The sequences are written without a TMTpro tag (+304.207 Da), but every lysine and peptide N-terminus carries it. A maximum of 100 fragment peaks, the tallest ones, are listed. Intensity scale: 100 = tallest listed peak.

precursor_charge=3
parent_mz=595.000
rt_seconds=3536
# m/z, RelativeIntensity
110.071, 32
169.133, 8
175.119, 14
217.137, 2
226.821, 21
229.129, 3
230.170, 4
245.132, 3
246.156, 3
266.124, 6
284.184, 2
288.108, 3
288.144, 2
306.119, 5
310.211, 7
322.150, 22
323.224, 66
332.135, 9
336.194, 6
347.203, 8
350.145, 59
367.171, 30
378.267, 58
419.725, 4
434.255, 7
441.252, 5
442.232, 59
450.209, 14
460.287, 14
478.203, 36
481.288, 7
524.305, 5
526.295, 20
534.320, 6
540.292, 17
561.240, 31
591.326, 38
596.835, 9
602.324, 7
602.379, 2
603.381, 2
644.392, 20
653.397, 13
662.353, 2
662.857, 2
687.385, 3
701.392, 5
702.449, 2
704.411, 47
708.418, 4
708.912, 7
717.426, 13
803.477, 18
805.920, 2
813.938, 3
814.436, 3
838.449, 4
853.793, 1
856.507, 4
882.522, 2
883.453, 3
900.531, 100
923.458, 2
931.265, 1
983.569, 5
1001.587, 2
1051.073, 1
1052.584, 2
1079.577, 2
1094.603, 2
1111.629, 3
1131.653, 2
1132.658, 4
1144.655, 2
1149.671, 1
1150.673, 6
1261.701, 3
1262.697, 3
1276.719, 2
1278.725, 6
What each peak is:
y1 175.119
y2 246.156
y3 347.203
y4 460.287
y5 591.326
y6 704.411
y7 803.477
y8 900.531
y9 1001.587
b2 534.320
b3^2 336.194
b5 883.453
b5^2 442.232
b7 1079.577
b7^2 540.292
b8^2 596.835
b9^2 662.353
y2-17 229.129
y6-17 687.385
y8-18 882.522
y9-18 983.569
y10-18 1094.603
internal-IM-28 217.137
internal-IM 245.132
internal-PVI 310.211
internal-THQ(-nh3)-18 332.135
internal-THQ(-nh3) 350.145
internal-PVIM 441.252
H immonium 110.071
b9^2 iso1 662.857
Interpretation: QTHQ(-nh3)TPVIMLTAR, highly likely, 90%
Modified residues: ammonia loss on Q4
Bonds covered: 11 of 12
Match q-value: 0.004
Measured neutral mass: 1781.978 Da
Stretches of unproven order: Q1-T2

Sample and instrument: Digestion of the proteins employed trypsin. Spectra from Orbitrap Fusion Lumos.